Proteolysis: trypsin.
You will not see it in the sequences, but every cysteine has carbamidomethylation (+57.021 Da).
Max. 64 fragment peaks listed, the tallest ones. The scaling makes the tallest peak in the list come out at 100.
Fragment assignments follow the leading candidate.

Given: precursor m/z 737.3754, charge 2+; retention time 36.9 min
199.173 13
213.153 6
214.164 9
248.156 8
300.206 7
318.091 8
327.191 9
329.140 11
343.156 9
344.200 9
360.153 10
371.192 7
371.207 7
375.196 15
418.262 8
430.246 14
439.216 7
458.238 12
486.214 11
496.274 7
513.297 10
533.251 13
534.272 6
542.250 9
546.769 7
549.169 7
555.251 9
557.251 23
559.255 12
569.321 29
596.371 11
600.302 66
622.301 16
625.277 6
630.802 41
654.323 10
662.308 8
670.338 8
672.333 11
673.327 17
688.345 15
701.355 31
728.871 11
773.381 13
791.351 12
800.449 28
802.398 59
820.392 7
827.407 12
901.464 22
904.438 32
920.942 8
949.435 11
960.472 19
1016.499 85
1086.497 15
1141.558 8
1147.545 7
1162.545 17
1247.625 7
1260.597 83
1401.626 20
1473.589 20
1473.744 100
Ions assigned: 344.200: int. VIM; 360.153: int. IMD; 430.246: a5+; 458.238: b5+; 555.251: b6-H2O+; 600.302: y5+; 622.301: y11-NH3++; 630.802: y11++; 654.323: b7-H2O+; 672.333: b7+; 701.355: y6+; 773.381: b8+; 802.398: y7+; 901.464: y8+; 1016.499: y9+; 1147.545: y10+; 1260.597: y11+
Putative peptide: GGVIMDVTTPEQAR [0.90]
PTMs: none
Error: +4.7 ppm
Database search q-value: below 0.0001
Order taken from the database: G1-V3, P10-R14
Likely co-fragmented peptide: AADLDAIHDTVHEMAKDEAR/3 at m/z 736.68, with 371.192: b4+; 375.196: y3+; 486.214: b5+; 557.251: b6+; 670.338: b7+; 820.392: y7+; 949.435: y8+; 1086.497: y9+; 1401.626: y12+